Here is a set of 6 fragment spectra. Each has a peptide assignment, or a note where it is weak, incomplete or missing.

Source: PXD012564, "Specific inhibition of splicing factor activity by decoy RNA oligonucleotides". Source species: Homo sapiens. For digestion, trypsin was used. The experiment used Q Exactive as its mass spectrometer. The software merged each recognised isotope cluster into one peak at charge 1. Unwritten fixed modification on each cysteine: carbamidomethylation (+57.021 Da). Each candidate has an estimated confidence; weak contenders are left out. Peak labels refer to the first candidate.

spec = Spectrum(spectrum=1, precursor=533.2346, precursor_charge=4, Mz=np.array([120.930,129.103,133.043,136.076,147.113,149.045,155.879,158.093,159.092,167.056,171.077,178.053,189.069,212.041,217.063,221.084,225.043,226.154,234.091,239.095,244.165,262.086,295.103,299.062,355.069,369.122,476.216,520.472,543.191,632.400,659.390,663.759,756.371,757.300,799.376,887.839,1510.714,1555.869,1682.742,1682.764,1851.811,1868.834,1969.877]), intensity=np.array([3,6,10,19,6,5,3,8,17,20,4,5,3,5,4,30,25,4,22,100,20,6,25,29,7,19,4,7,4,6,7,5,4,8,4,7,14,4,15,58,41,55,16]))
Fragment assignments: none made
What it could be: unknown

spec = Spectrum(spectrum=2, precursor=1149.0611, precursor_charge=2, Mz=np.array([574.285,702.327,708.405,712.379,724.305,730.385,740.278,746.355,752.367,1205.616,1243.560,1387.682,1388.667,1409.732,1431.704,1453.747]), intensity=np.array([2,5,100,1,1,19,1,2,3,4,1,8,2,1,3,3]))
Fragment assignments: none made
What it could be: unknown

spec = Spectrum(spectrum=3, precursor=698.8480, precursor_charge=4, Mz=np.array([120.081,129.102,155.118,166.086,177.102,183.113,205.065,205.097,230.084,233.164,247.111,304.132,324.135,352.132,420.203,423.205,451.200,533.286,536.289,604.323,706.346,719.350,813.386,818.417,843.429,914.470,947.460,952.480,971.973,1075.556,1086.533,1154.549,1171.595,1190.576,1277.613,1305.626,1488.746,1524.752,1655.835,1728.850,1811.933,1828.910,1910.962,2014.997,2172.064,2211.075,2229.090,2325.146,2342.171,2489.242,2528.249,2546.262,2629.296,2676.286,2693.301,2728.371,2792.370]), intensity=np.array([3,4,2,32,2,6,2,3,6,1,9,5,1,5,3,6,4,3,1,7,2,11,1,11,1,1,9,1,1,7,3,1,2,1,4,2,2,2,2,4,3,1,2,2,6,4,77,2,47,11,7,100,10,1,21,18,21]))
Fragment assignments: none made
What it could be: no reliable match

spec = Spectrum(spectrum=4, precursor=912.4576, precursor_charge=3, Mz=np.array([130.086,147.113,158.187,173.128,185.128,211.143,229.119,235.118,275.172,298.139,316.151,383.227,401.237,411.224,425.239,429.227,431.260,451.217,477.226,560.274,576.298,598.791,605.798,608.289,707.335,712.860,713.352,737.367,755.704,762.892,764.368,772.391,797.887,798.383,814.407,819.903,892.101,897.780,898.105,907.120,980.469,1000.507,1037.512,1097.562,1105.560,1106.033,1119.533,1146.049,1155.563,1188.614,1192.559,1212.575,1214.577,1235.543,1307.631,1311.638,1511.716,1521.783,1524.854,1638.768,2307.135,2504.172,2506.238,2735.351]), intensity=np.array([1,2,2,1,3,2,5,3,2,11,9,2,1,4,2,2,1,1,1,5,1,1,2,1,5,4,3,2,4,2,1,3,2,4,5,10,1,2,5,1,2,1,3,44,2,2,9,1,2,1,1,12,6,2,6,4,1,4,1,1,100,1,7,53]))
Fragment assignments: none made
What it could be: none found

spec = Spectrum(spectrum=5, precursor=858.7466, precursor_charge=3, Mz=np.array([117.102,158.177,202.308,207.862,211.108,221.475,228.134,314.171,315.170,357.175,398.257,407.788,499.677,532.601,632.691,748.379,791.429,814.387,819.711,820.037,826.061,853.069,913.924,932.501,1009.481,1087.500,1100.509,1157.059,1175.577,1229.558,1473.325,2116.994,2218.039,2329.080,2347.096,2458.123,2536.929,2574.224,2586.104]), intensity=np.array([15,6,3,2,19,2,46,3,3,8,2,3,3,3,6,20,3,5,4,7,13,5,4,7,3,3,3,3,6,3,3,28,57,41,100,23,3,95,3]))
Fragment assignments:
211.11,b2-NH3
228.13,b2
357.18,b3
748.38,y8
853.07,prec-NH3^3+
932.50,y10
1229.56,y24-NH3^2+
2116.99,y21
2218.04,y22
2329.08,y23-H2O
2347.10,y23
2458.12,y24-NH3
2574.22,prec
What it could be:
  VQETGDIVISNAYVDLAPTSGTSAK with a calcium ion in place of two protons (+37.947 Da); the site is not settled - uncertain, 40%

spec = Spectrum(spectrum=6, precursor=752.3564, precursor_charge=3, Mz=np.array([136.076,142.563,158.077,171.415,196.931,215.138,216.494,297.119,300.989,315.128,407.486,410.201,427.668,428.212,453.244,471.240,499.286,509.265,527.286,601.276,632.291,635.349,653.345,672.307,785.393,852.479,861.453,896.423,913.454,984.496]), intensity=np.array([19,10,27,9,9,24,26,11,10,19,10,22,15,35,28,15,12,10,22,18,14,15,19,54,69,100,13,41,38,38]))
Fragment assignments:
297.12,b3-H2O
315.13,b3
410.20,b4-H2O
428.21,b4
499.29,a5
509.27,b5-H2O
527.29,b5
601.28,y5
672.31,y6
785.39,y7
896.42,y8-NH3
913.45,y8
984.50,y9
What it could be:
  ENALVQMADGNQAQLAMSHLN - probable, 90%